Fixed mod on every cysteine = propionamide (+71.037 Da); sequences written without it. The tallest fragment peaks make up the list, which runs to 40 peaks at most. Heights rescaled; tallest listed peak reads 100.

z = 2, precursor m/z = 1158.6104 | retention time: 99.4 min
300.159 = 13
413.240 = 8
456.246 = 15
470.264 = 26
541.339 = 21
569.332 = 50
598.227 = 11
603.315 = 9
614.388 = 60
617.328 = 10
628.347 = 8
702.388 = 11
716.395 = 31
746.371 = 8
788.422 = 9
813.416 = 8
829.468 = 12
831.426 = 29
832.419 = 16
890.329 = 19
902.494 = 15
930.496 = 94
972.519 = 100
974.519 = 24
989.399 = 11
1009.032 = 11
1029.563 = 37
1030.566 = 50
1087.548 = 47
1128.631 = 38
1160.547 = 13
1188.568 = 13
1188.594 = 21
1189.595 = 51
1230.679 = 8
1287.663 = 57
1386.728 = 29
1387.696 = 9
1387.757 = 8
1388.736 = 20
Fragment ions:
972.519 → y9
930.496 → b9
614.388 → y6
1287.663 → y12
569.332 → b6
1087.548 → y10
1128.631 → b11
1029.563 → b10
716.395 → b7
1386.728 → y13
831.426 → b8
470.264 → b5
1188.594 → y11
541.339 → a6
902.494 → a9
300.159 → b3
1009.032 → y19^2
413.240 → b4
813.416 → b8-18
Best candidate: DIALGVFDVVVTDPSCPASVLK, near certain
Theoretical neutral mass: 2315.2083 Da | Error: -0.9 ppm | Explained intensity: 68% | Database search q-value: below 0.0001 | Source protein: TP53-binding protein 1 (TP53BP1, Q12888) | Precursor neutral mass: 2315.206 Da | Residues whose order the peaks leave open: D1-A3, P14-C16, P17-K22

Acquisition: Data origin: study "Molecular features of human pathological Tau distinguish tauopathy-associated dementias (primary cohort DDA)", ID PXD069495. Taxon: Homo sapiens. Sample conditions: material: cerebral cortex; clinical group: Alzheimer disease; extract: sarkosyl-insoluble fraction. Proteins were proteolysed with trypsin. Acquired on timsTOF Pro.